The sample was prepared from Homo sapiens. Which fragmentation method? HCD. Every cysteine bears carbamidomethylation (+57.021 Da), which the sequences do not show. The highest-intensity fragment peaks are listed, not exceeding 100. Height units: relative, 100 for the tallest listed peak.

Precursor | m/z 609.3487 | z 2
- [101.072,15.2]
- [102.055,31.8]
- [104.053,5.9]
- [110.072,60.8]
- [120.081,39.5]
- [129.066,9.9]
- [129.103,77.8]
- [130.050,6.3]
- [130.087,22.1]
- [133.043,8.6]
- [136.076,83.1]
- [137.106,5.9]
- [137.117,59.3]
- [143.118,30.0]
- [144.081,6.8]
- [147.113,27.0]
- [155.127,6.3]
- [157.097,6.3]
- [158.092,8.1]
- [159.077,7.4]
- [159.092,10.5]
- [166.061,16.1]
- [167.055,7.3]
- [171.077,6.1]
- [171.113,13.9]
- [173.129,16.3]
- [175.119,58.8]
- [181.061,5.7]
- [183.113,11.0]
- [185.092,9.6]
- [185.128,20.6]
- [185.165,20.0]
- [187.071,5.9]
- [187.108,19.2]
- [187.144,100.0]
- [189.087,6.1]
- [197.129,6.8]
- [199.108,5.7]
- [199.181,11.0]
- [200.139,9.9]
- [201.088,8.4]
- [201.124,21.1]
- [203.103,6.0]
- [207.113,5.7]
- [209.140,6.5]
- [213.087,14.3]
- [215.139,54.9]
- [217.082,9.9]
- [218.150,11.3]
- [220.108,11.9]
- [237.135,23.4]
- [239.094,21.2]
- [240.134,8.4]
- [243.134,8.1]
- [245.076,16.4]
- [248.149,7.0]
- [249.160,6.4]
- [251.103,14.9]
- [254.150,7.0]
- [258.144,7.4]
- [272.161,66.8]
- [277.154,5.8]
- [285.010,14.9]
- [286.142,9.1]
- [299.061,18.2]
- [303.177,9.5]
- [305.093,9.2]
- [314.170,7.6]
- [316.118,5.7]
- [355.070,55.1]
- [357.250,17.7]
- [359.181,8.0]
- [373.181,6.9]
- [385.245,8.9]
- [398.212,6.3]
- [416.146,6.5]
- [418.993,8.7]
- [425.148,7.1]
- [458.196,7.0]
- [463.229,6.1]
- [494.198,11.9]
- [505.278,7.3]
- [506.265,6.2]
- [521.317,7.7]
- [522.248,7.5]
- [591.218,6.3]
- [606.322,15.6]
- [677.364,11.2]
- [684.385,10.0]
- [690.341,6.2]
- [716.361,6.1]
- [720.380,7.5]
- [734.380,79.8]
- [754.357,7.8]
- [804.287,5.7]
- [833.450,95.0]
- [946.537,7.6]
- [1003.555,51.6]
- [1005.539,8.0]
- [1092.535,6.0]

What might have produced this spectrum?
  TLGIVGATTTQR (confidence 99%)

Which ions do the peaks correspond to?
101.07: Q immonium
158.09: y1-NH3+
175.12: y1+
187.14: a2+
197.13: b2-H2O+
215.14: b2+
254.15: b3-H2O+
272.16: b3+
303.18: y2+
357.25: a4+
359.18: y7-NH3++
385.25: b4+
505.28: y4+
606.32: y5+
677.36: y6+
734.38: y7+
833.45: y8+
946.54: y9+
1003.56: y10+

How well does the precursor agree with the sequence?
The calculated m/z is 609.3461, so the error is +4.3 ppm.